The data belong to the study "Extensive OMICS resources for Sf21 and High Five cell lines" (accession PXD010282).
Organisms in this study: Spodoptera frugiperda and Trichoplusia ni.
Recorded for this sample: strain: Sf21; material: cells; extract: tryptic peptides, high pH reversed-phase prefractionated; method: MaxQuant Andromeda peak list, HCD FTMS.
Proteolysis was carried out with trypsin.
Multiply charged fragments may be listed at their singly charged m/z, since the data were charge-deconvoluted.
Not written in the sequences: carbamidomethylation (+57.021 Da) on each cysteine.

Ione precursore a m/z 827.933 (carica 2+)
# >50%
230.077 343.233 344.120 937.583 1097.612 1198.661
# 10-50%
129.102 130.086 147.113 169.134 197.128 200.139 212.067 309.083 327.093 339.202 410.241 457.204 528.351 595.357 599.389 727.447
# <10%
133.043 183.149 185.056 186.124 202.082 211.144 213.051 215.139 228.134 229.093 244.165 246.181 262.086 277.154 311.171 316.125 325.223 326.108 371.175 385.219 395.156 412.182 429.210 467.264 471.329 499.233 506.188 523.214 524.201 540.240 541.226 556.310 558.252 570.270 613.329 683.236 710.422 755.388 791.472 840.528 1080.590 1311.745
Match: DNNLTCPLQAGKPVK
Posterior probability: 99%
Close rivals: none
Modifications: only the fixed ones; Molecular formula: C70H119N21O23S; Calculated monoisotopic mass: 1653.8508 Da; Protein: Ecdysteroid-regulated 16 kDa protein (LOC118267732, A0A2H1VE72); Location: 92-106; Protein's organism: Spodoptera frugiperda; Measured neutral mass: 1653.851 Da
Fragment assignments:
147.113 y1
246.181 y2
343.233 y3
471.329 y4
528.351 y5
599.389 y6
727.447 y7
840.528 y8
937.583 y9
1097.612 y10
1198.661 y11
1311.745 y12
230.077 b2
344.120 b3
457.204 b4
558.252 b5
129.102 y1-H2O
130.086 y1-NH3
325.223 y3-H2O
710.422 y7-NH3
1080.590 y10-NH3
212.067 b2-H2O
213.051 b2-NH3
326.108 b3-H2O
327.093 b3-NH3
540.240 b5-H2O
541.226 b5-NH3
202.082 a2
316.125 a3
429.210 a4
169.134 internal-PV-CO
183.149 internal-PL-CO
186.124 internal-GK
197.128 internal-PV
200.139 internal-NL-CO
211.144 internal-PL
215.139 internal-LT
228.134 internal-NL
229.093 internal-NN
262.086 internal-TC
339.202 internal-PLQ
371.175 internal-CPL
385.219 internal-QAGK
410.241 internal-PLQA
467.264 internal-PLQAG
499.233 internal-CPLQ
595.357 internal-PLQAGK
133.043 Imm-C(cam)